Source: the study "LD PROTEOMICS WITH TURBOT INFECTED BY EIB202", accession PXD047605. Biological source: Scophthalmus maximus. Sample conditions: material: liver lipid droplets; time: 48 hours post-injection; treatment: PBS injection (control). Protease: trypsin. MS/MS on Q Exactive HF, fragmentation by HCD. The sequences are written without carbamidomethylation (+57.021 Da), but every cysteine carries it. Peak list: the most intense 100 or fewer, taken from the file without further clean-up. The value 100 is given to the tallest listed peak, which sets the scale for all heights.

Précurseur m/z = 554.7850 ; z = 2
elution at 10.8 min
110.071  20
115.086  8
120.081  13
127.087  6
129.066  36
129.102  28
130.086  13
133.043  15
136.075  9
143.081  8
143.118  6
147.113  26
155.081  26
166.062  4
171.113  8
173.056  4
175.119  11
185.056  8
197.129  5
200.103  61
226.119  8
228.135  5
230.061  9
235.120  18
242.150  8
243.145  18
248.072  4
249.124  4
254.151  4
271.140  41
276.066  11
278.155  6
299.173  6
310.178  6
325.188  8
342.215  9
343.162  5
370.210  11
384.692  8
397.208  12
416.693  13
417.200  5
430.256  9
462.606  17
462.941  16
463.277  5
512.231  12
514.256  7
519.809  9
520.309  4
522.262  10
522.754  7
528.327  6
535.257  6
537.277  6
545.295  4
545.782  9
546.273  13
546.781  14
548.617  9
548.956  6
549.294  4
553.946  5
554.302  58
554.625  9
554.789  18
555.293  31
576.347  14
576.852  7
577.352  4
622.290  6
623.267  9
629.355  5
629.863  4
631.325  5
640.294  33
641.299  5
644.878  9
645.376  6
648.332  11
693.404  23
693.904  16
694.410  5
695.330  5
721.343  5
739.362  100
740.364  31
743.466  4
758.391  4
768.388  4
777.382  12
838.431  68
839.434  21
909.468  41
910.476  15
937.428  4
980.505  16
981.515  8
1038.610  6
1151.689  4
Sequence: GAAAVVQDSYK, confident, 99%
Monoisotopic mass: 1107.5560 Da
Precursor error: -0.5 ppm
Matched intensity: 54%
Bonds covered: 9 of 10
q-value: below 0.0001
Measured neutral mass: 1107.555 Da
Order taken from the database: G1-A2
Fragment assignments: 739.362 is y6; 838.431 is y7; 200.103 is b3; 271.140 is b4; 909.468 is y8; 129.066 is b2; 640.294 is y5; 740.364 is y6 isotope; 129.102 is y1-H2O; 147.113 is y1; 839.434 is y7 isotope; 554.789 is precursor^2; 243.145 is a4; 980.505 is y9; 910.476 is y8 isotope; 130.086 is y1-NH3; 546.273 is precursor-NH3^2; 512.231 is y4; 397.208 is y3; 370.210 is b5; 545.782 is precursor-H2O^2; 623.267 is y5-NH3; 342.215 is a5; 136.075 is imm(Y); 115.086 is int AA-CO; 242.150 is int AAV; 143.081 is int AA; 981.515 is y9 isotope; 171.113 is int AV; 143.118 is int AV-CO; 310.178 is y2; 695.330 is b8-NH3; 343.162 is int VQD; 228.135 is int VQ; 641.299 is y5 isotope